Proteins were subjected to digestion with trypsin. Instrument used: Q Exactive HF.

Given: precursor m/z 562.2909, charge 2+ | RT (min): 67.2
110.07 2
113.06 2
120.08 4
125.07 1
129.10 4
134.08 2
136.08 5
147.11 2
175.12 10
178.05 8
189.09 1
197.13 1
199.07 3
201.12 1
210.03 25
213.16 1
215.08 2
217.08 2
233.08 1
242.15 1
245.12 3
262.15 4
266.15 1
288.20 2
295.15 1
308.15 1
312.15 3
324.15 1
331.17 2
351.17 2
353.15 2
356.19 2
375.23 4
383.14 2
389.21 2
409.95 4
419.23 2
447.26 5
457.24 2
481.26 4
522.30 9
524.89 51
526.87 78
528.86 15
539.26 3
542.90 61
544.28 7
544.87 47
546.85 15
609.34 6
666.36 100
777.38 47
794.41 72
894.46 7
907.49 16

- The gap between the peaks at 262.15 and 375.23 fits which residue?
  Difference 113.08, in line with leucine or isoleucine (L/I) (residue mass 113.08).

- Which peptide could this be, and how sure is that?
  {"ESLQGSFLSR": "99%"}

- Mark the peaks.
  imm. F: 120.08
y1: 175.12
a2: 189.09
b2-H2O: 199.07
SL internal: 201.12
b2: 217.08
LQ internal: 242.15
y2-NH3: 245.12
y2: 262.15
b3-H2O: 312.15
y3: 375.23
y4: 522.30
y5: 609.34
y6: 666.36
y7-NH3: 777.38
y7: 794.41
y8: 907.49

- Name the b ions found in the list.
  b2.

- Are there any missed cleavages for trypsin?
  Missed cleavages: none.

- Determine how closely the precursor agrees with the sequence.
  With a calculated m/z of 562.2907, the error comes to +0.3 ppm.

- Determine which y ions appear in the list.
  y1, y2, y3, y4, y5, y6, y7 and y8.